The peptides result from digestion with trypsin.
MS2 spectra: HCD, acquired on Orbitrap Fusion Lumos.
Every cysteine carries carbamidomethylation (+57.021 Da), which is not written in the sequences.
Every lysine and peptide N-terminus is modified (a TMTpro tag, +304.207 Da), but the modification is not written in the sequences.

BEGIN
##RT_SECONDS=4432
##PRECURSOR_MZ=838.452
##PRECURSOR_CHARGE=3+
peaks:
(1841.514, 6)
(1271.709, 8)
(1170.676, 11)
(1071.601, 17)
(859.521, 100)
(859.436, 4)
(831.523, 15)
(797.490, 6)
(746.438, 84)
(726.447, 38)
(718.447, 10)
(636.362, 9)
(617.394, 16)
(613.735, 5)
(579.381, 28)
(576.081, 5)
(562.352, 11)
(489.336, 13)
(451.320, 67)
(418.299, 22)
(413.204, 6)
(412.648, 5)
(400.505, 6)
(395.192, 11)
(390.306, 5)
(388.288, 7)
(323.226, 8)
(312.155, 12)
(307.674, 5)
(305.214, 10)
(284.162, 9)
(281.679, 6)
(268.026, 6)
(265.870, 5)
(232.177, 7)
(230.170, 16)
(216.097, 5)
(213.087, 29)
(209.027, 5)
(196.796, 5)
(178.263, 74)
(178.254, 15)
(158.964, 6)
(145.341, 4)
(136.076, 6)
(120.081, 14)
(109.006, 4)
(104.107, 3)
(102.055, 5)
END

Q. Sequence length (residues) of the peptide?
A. 17 residues long.

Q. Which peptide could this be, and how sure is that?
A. LAQELPDVTNEDSAFQK, 0.99

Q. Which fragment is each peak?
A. 859.521 b5, 746.438 b4, 451.320 y1, 726.447 y3, 213.087 internal-PD, 579.381 y2, 418.299 b1, 1071.601 b7, 617.394 b3, 831.523 a5, 120.081 Imm-F, 489.336 b2, 312.155 internal-PDV, 1170.676 b8, 562.352 y2-NH3, 305.214 tag ion, 718.447 a4, 1271.709 b9, 413.204 internal-PDVT, 797.490 y4, 281.679 y2-NH3++, 390.306 a1, 216.097 internal-TN, 102.055 Imm-E

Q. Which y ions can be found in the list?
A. y1, y2, y3 and y4.

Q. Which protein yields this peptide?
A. Regulator of microtubule dynamics protein 3 (Rmdn3, Q3UJU9), residues 444 to 460.

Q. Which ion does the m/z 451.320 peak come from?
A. The ion y1 gives the peak at m/z 451.320; it corresponds to the last residue (K), charge 1+.

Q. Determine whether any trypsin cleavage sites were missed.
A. No.